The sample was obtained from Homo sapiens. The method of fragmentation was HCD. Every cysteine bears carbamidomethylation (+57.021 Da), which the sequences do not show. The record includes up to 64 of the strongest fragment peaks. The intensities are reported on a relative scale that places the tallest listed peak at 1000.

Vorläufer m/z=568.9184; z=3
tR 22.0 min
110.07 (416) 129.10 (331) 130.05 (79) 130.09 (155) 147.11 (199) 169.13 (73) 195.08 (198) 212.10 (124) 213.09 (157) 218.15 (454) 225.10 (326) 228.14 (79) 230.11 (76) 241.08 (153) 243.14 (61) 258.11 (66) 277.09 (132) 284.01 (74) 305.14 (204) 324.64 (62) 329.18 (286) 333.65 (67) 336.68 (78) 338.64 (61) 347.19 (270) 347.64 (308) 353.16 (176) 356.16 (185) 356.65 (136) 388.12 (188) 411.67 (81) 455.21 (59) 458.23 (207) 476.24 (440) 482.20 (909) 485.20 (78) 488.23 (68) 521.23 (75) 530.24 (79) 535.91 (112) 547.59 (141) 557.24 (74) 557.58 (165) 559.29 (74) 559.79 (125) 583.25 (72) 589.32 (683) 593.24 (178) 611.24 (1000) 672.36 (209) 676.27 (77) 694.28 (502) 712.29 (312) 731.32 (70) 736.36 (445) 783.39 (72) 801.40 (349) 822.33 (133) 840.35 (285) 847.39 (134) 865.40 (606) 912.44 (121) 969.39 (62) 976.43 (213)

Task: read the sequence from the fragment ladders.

Precursor m/z = 568.9184, charge = 3+, neutral mass = 1703.733 Da.

y-ion series, C-terminus onward, starting at 19.018 (water plus a proton):
y1 147.11: +128.09 = K
y2 218.15: +71.04 = A
y3 347.19: +129.04 = E
y4 476.24: +129.05 = E
y5 589.32: +113.08 = L/I
y6 736.36: +147.04 = M(+15.99)
y7 865.40: +129.04 = E
End of the y ladder to MH+: 839.34 = a gap, left open

Reading from the N-terminal end, the b series starts at a proton (1.007):
b2 225.10: +224.09 = a gap that fits H + S (order open)
b3 353.16: +128.06 = Q
b4 482.20: +129.04 = E
b5 611.24: +129.04 = E
b6 712.29: +101.05 = T
b7 840.35: +128.06 = Q
b8 969.39: +129.04 = E

Combined: <gap 224.09>QEETQEM(ox)LEEAK. These steps give only the mass of each gap. Mass does not tell L from I, so L stands for either.

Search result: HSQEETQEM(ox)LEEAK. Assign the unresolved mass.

224.09 = HS (calculated 224.091)
The peptide's calculated mass is 1703.731 Da.

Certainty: 0.99
Annotated peaks:
mz,ion
110.07,immonium H
129.10,y1-H2O
130.09,y1-NH3
147.11,y1
212.10,int. TQ-H2O
218.15,y2
225.10,b2
230.11,int. TQ
243.14,int. LE
258.11,int. QE
277.09,int. EM(ox)
329.18,y3-H2O
347.19,y3
347.64,b6-H2O(2+)
353.16,b3
356.65,b6(2+)
411.67,b7-H2O(2+)
458.23,y4-H2O
476.24,y4
482.20,b4
485.20,b8(2+)
488.23,y8-H2O(2+)
589.32,y5
593.24,b5-H2O
611.24,b5
672.36,y6-CH4SO
694.28,b6-H2O
712.29,b6
736.36,y6
822.33,b7-H2O
840.35,b7
847.39,y7-H2O
865.40,y7
969.39,b8
976.43,y8-NH3